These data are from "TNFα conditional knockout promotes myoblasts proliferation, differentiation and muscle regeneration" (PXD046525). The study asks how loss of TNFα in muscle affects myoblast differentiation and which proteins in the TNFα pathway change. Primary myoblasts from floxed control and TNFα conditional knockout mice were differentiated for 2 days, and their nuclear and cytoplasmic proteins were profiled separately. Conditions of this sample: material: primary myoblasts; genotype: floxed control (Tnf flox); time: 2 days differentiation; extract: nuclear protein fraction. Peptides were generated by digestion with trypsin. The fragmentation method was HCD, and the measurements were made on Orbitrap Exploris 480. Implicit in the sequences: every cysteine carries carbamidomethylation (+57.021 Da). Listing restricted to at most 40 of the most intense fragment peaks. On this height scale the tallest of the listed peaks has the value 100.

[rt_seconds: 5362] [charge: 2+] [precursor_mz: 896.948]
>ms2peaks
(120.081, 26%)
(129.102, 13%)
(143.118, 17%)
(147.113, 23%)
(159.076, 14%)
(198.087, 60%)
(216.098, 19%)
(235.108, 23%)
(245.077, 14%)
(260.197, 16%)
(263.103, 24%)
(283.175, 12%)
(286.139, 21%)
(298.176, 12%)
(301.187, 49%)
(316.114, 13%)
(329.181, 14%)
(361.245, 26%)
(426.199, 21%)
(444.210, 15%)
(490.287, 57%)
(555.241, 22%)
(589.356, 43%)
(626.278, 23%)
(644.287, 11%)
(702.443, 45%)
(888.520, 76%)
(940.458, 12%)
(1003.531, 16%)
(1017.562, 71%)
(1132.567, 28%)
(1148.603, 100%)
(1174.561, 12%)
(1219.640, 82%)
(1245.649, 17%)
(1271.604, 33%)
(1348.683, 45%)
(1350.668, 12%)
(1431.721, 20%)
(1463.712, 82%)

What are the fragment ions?
147.113 is y1 +K, 260.197 is y2 +L, 1003.531 is y9, 1132.567 is y10 +E, 1245.649 is y11 +L, 1431.721 is y13 +DA, 263.103 is b2 +DF, 129.102 is y1-H2O, 235.108 is a2, 286.139 is int. VDA, 120.081 is immonium F

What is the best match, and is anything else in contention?
1) DFVDALEDSLEEVALK | 99%
Likely interfering peptide: GTGLDEAMEWLVETLK [z=2] - 159.076 is b2, 216.098 is b3, 329.181 is b4, 361.245 is y3, 444.210 is b5, 490.287 is y4, 589.356 is y5, 644.287 is b7, 702.443 is y6, 888.520 is y7, 1017.562 is y8, 1148.603 is y9, 1219.640 is y10, 1348.683 is y11, 1463.712 is y12